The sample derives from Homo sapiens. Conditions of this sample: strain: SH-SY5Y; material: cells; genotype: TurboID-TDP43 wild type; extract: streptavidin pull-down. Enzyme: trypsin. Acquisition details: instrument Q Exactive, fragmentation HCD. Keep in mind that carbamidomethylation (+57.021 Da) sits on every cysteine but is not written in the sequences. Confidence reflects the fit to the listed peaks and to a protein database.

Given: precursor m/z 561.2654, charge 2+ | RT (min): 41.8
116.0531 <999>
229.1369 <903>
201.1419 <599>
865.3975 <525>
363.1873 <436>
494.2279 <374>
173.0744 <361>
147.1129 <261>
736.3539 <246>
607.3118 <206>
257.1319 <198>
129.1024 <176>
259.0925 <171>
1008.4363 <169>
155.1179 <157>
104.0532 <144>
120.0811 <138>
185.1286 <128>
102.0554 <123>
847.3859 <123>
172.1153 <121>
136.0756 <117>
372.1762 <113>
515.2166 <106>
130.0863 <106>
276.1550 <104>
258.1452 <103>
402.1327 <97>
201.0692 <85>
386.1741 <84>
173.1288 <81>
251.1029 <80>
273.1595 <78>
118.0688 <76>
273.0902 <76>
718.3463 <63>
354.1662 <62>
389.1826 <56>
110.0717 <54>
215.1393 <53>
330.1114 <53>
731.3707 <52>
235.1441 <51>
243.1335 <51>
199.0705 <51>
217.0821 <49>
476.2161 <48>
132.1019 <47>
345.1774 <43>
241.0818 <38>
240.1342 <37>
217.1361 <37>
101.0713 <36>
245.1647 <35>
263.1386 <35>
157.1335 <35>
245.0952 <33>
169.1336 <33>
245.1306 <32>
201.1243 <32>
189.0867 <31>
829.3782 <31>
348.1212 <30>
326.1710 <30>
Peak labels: 386.1741: y3; 189.0867: b2; 476.2161: b4; 736.3539: b6; 865.3975: b7; 515.2166: y4-H2O; 718.3463: b6-H2O; 847.3859: b7-H2O; 102.0554: E immonium; 110.0717: H immonium; 120.0811: F immonium
Ranking:
- TSTWLFETH (0.80)
Precursor neutral mass: 1120.516 Da